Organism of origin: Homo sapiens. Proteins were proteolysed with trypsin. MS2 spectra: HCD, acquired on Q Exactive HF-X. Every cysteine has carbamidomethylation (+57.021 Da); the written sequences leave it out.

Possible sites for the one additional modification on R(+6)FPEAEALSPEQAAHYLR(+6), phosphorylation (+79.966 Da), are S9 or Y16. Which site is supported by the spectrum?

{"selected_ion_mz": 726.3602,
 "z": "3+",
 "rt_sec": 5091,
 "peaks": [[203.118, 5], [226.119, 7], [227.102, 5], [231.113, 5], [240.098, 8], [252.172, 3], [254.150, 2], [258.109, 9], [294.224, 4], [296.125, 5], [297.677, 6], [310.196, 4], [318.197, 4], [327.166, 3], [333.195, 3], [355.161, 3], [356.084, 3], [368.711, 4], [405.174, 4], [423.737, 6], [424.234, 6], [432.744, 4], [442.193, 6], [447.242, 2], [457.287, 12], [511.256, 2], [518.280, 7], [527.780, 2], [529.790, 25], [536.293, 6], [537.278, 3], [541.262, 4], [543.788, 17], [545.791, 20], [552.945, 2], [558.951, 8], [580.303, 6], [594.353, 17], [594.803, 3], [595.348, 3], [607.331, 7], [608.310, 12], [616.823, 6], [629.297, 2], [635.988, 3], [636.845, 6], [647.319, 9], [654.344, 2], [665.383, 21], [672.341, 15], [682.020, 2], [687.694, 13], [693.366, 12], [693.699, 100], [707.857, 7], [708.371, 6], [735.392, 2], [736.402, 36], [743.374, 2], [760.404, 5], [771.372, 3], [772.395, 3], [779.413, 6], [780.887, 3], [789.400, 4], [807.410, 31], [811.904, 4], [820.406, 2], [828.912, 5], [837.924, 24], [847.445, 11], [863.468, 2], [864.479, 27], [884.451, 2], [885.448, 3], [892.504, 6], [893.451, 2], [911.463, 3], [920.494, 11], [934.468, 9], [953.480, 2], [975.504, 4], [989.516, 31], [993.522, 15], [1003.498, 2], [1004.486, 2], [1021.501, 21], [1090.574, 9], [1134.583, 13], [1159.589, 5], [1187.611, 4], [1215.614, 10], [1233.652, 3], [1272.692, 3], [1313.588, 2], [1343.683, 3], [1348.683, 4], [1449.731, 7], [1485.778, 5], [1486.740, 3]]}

On the basis of y9^2 at 545.791, y5 at 665.383 and y7 at 864.479, the site that fits is S9, not Y16. The modified site is S9, giving R(+6)FPEAEALS(ph)PEQAAHYLR(+6).

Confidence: 0.99
Interpreted peaks: 227.102 is PE internal; 240.098 is EQ-H2O internal; 258.109 is EQ internal; 294.224 is y2; 297.677 is y4^2; 310.196 is b2; 333.195 is y5^2; 355.161 is PEQ internal; 368.711 is y6^2; 424.234 is y7-NH3^2; 432.744 is y7^2; 457.287 is y3; 518.280 is b4-H2O; 536.293 is b4; 537.278 is y9-NH3^2; 543.788 is b10-H3PO4^2; 545.791 is y9^2; 580.303 is y10-H3PO4^2; 607.331 is b5; 608.310 is b11-H3PO4^2; 636.845 is y11-H3PO4^2; 665.383 is y5; 672.341 is b12-H3PO4^2; 693.699 is parent-H3PO4^3; 707.857 is b13-H3PO4^2; 743.374 is b14-H3PO4^2; 772.395 is y14-H3PO4^2; 779.413 is a7; 789.400 is b7-H2O; 807.410 is b7; 811.904 is b15-H3PO4^2; 847.445 is y7-NH3; 864.479 is y7; 885.448 is y16-H3PO4^2; 892.504 is a8; 920.494 is b8; 975.504 is y8-H2O; 989.516 is b9-H3PO4; 993.522 is y8; 1090.574 is y9; 1159.589 is y10-H3PO4; 1215.614 is b11-H3PO4; 1272.692 is y11-H3PO4; 1313.588 is b11